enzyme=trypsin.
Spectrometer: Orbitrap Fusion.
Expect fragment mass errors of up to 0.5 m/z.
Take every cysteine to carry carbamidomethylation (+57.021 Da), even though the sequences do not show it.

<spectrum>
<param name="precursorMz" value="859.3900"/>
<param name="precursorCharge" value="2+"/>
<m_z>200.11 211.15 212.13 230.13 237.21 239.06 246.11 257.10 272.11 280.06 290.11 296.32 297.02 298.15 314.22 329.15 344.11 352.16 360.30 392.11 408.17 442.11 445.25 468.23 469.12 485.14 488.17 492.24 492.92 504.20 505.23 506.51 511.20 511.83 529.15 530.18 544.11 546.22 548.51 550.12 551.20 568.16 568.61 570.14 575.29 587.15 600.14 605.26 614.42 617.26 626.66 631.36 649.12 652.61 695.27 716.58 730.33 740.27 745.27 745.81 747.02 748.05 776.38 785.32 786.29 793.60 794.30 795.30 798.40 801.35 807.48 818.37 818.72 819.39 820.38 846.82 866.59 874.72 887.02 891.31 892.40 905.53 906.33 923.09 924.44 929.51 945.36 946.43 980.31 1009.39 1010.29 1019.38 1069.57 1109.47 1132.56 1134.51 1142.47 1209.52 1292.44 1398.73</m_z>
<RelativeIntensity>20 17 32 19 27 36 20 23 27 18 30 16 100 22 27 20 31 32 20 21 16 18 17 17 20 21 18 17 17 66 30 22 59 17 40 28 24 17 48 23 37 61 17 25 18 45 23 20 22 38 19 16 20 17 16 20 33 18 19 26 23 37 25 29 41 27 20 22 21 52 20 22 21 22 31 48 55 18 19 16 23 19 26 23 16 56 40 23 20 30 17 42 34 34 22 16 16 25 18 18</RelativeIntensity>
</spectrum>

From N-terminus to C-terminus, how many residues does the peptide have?
A total of 14 residues.

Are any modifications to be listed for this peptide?
Affirmative: oxidation on M13.

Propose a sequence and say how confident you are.
QQGMTYSQLICNM[+15.9949]K
Est. probability: 0.99

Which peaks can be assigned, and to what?
568.16: y(4), 587.15: y(9)^2, 1019.38: b(9)-18, 529.15: b(5)-17, 239.06: b(2)-18, 1009.39: y(8), 314.22: b(3), 906.33: b(8)-18, 776.38: y(6)-18, 550.12: y(4)-18, 257.10: b(2), 1132.56: b(10)-18, 794.30: y(6), 1010.29: y(8)+i, 546.22: b(5), 445.25: b(4), 924.44: b(8), 408.17: y(3)

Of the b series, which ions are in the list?
b2, b3, b4, b5 and b8.

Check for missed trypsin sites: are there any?
None present.

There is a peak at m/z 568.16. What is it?
The ion y(4) accounts for m/z 568.16: the last 4 residues (CNMK), charge 1+.